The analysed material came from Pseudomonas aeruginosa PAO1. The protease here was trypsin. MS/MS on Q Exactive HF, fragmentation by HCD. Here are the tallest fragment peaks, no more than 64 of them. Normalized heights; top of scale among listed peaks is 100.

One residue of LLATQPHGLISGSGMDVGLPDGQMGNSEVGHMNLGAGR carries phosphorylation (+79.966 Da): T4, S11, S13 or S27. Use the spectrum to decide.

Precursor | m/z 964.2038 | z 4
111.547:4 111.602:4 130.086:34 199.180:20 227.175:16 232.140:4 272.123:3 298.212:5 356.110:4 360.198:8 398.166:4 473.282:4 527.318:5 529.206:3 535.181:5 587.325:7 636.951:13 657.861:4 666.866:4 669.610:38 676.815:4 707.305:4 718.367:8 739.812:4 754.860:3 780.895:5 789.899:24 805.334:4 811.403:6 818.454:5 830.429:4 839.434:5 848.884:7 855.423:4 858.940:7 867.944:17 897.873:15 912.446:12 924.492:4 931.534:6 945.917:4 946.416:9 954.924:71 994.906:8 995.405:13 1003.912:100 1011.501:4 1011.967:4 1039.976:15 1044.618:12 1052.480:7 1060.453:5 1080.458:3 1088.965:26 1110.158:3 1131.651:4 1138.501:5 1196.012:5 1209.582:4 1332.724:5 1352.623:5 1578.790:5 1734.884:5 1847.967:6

LLATQPHGLISGSGMDVGLPDGQMGNS(ph)EVGHMNLGAGR, modified at S27. Evidence: y19+++ at 669.610, y19++ at 1003.912 and y21++ at 1088.965. Fits S27. Does not fit S13. It is S27, and not S11, that fits y19+++ at 669.610, y19++ at 1003.912 and y21++ at 1088.965. y19+++ at 669.610, y19++ at 1003.912 and y21++ at 1088.965 will fit S27 but will not fit T4.

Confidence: 0.99
Peaks accounted for:
ion	m/z
a2+	199.180
b2+	227.175
y2+	232.140
internal DVG	272.123
b3+	298.212
y4+	360.198
internal PDGQ	398.166
y5+	473.282
b5+	527.318
internal PDGQM	529.206
y6+	587.325
b14-H2O++	657.861
b14++	666.866
y19+++	669.610
y20+++	707.305
y7+	718.367
y14++	739.812
b16-H2O++	780.895
b16++	789.899
y15++	805.334
b8+	818.454
b17-H2O++	830.429
b17++	839.434
y17-H3PO4++	848.884
y8+	855.423
b18-H2O++	858.940
b18++	867.944
y17++	897.873
y9+	912.446
b19++	924.492
b9+	931.534
y19-H3PO4++	954.924
y19-H2O++	994.906
y19-NH3++	995.405
y19++	1003.912
y21-H3PO4++	1039.976
b10+	1044.618
y20++	1060.453
y21-NH3++	1080.458
y21++	1088.965
b11+	1131.651
y22++	1138.501
y23++	1196.012
y12-H3PO4+	1209.582
b14+	1332.724
b16+	1578.790
b18+	1734.884
b19+	1847.967